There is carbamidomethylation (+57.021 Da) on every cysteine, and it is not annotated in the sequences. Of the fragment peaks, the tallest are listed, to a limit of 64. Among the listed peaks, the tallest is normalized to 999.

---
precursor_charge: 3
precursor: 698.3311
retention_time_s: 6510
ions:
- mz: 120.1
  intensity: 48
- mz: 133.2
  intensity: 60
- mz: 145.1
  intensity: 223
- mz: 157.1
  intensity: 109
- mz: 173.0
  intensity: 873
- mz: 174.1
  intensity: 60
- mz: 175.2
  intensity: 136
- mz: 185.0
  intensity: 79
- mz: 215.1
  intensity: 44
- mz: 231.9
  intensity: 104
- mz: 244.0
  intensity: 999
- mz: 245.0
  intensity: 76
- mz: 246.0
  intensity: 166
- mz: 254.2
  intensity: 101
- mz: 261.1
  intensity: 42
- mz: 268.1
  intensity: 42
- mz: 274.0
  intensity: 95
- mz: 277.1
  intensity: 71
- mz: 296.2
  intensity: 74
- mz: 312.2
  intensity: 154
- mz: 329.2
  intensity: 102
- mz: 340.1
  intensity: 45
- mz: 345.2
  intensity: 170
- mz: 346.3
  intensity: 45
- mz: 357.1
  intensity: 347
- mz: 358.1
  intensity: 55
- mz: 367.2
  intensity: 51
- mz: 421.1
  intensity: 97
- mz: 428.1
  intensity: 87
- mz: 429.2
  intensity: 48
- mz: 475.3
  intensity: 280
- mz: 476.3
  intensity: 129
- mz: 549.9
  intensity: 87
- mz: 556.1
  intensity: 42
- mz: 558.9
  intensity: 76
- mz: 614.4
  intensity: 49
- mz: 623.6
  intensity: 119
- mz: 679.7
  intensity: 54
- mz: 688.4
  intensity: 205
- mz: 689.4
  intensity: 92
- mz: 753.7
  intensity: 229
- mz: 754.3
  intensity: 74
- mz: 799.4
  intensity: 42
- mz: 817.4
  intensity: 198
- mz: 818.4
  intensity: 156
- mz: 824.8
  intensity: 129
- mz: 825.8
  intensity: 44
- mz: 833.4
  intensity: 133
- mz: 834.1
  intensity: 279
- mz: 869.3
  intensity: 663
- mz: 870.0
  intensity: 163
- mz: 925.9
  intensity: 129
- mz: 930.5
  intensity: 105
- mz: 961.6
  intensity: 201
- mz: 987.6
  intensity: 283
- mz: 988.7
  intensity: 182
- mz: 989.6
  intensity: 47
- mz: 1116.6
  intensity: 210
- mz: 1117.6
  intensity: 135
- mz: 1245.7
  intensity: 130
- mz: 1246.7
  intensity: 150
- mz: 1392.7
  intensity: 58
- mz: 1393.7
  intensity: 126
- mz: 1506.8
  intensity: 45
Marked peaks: y1 +R 175.2, y2 +H 312.2, y3 +Y 475.3, y5 +NV 688.4, y6 +E 817.4, y7 +L 930.5, y8 +G 987.6, y9 +E 1116.6, y9^2 558.9, y10 +E 1245.7, y10^2 623.6, y11 +F 1392.7, y12^2 +L 753.7, y13^2 +C 833.4, y13^3 556.1, y14^2 +A 869.3, y15^2 +L 925.9, b1 +(carb)-E 173.0, b2 +A 244.0, b3 +L 357.1, b4 +A 428.1, y6-18 799.4, y10-18^2 614.4, a1 145.1, a3 329.2, immonium F 120.1, b3+i 358.1, y5+i 689.4, y8+i 988.7, y9+i 1117.6
Likeliest peptide: (carb)-EALACLFEEGLENVYHR
Reliability: 90%
Modified residues: carbamylation on the N-terminus
Formula: C91H137N25O30S
Calculated monoisotopic mass: 2091.9684 Da
Precursor mass error: +1.5 ppm
Share of listed intensity explained: 66%
Bonds covered: 15 of 16
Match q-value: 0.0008
Residues the ladder does not order: N13-V14

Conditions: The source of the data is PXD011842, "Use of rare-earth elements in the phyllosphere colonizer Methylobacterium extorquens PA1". The sample was taken from Methylorubrum extorquens PA1. Sample conditions: strain: PA1; material: bacterial cells. The digesting enzyme was trypsin. Instrument and fragmentation method: Orbitrap Fusion, HCD. Low-resolution MS/MS; allow 0.5 m/z on fragment masses.